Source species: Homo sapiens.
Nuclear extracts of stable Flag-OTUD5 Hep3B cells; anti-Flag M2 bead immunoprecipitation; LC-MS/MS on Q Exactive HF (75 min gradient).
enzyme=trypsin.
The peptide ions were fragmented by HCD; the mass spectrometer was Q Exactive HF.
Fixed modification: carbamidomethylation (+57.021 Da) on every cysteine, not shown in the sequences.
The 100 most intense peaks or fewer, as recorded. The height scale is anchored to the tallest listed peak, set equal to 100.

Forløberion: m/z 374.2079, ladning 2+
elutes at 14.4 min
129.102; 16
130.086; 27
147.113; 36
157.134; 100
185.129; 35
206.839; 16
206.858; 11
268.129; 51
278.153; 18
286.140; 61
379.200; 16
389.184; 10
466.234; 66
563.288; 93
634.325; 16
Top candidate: LAPSTMK
Probability: 99%
Competing matches: none
Modified residues: none; Molecular formula: C32H58N8O10S; Error: +2.1 ppm; Matched intensity: 94%; Cleavages seen: 6 of 6; Neutral mass: 746.401 Da; Peptide ends: one end was not made by the enzyme; Residues the ladder does not order: none
Identified fragments: 147.113 -> y1; 278.153 -> y2; 379.200 -> y3; 466.234 -> y4; 563.288 -> y5; 634.325 -> y6; 185.129 -> b2; 129.102 -> y1-H2O; 130.086 -> y1-NH3; 157.134 -> a2; 268.129 -> int PST-H2O; 286.140 -> int PST